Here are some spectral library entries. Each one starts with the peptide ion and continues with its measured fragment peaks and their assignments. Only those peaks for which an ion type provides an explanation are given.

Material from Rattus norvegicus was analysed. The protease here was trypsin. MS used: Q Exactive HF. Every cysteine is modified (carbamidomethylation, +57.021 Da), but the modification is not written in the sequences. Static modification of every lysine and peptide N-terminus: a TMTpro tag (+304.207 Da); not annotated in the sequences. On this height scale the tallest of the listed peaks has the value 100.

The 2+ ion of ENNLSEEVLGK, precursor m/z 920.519
305.214: 5 (tag ion)
434.257: 8 (b1)
451.320: 7 (y1)
508.341: 17 (y2)
548.300: 4 (b2)
621.425: 15 (y3)
634.349: 2 (a3)
662.343: 11 (b3)
720.494: 7 (y4)
747.432: 5 (a4)
775.426: 13 (b4)
849.536: 6 (y5)
862.458: 6 (b5)
978.579: 5 (y6)
991.501: 8 (b6)
1065.611: 11 (y7)
1092.549: 3 (a7)
1103.518: 2 (b7-NH3)
1120.543: 21 (b7)
1178.694: 3 (y8)
1191.615: 2 (a8)
1202.591: 2 (b8-NH3)
1219.612: 18 (b8)
1292.739: 2 (y9)
1332.696: 12 (b9)
1389.722: 4 (b10)
1406.781: 4 (y10)
1840.025: 100 (precursor)
Match probability: 99%